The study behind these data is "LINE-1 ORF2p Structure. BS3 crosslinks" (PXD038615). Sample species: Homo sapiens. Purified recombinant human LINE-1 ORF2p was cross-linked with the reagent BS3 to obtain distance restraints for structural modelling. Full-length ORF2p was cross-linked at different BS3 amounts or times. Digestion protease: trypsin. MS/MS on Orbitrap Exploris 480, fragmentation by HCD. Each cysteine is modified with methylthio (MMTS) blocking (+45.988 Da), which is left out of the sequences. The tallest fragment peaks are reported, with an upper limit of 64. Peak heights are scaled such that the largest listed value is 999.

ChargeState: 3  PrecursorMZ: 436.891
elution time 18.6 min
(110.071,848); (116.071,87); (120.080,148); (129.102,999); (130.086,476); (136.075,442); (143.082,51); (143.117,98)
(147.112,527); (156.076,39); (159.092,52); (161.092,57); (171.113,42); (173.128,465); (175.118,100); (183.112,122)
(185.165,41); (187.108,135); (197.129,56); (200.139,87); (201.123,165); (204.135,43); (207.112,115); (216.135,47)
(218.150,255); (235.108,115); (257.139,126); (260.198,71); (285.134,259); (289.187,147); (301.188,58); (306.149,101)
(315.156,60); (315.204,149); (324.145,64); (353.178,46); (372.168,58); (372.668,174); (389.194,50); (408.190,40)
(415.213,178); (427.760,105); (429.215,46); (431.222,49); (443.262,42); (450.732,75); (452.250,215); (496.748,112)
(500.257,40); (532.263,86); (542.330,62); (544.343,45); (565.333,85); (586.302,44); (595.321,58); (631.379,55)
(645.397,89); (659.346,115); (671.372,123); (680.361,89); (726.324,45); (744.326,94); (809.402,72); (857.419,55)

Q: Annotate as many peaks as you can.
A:
y1 +K: 147.112
y2 +A: 218.150
y3 +A: 289.187
y4 +Y: 452.250
y5 +I: 565.333
y6 +D: 680.361
y7 +E: 809.402
y10(2+) +FSK: 586.302
b2 +HF: 285.134
b3 +S: 372.168
b4 +K: 500.257
b5(2+) +E: 315.156
b6 +D: 744.326
b6(2+): 372.668
b7 +I: 857.419
b7(2+): 429.215
y1-18: 129.102
y1-17: 130.086
y2-18: 200.139
y2-17: 201.123
b5-18(2+): 306.149
b6-18: 726.324
a2: 257.139
internal AA: 143.082
internal FS-28: 207.112
internal SK: 216.135
internal FS: 235.108
imm. H: 110.071
imm. F: 120.080
imm. Y: 136.075

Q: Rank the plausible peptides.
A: HFSKEDIYAAK
How sure: very high

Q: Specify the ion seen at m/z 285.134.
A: At m/z 285.134 the ion is b2, which denotes the first 2 residues (HF), charge 1+.

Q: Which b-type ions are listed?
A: b2, b3, b4, b5, b6 and b7.

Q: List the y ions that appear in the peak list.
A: y1, y2, y3, y4, y5, y6, y7 and y10.

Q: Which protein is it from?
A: LINE-1 retrotransposable element ORF2 protein (O00370), residues 1079 to 1089.